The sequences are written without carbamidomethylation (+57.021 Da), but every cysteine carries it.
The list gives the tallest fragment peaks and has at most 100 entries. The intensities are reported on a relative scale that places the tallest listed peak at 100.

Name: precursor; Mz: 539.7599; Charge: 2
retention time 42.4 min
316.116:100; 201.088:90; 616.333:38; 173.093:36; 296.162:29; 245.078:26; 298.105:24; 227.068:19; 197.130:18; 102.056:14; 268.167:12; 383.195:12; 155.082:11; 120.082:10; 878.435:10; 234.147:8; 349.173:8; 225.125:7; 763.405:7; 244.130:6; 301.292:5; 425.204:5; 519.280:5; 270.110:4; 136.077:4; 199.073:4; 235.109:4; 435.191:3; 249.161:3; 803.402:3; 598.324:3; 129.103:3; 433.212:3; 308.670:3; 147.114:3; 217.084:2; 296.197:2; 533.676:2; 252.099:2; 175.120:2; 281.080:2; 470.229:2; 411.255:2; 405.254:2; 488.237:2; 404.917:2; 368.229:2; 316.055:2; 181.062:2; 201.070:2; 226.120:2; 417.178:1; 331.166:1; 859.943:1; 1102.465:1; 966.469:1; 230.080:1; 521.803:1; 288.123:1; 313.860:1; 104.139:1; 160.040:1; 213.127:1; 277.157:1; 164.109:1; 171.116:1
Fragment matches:
y1 +K: 147.114
y2 +S: 234.147
y3 +D: 349.173
y5 +GI: 519.280
y6 +P: 616.333
y6++: 308.670
y7 +F: 763.405
y8 +D: 878.435
b2 +AE: 201.088
b3 +D: 316.116
y1-H2O: 129.103
y3-H2O: 331.166
y6-H2O: 598.324
b3-H2O: 298.105
a2: 173.093
a3: 288.123
internal PG: 155.082
internal ED-CO: 217.084
internal ED-H2O: 227.068
internal ED: 245.078
internal PGI: 268.167
internal PGID: 383.195
internal DFPG: 417.178
internal PGIDS: 470.229
imm E: 102.056
imm F: 120.082
Ranking:
1. AEDFPGIDSK (99%)
Modifications: none
Bonds covered: 7 of 9
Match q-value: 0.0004
Protein match: Stromelysin-1 (MMP3, P08254)
Residues: 427-436
Taxon: Homo sapiens
Specificity: one end was not made by the enzyme

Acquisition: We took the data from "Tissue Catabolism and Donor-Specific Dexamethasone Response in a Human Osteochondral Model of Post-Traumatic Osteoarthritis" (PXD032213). The sample is from Homo sapiens. Experimental condition: material: explant culture medium; clinical group: normal (Collins grade 0-1); treatment: mechanical injury + TNF-alpha/IL-6/sIL-6R; dose: 60% strain impact; 25 ng/mL TNF-alpha + 50 ng/mL IL-6 + 250 ng/mL sIL-6R; time: pooled medium days 3-21; medium: low-glucose phenol red-free DMEM. Cleaved with trypsin. Precursors were fragmented using HCD; instrument: Q Exactive HF-X.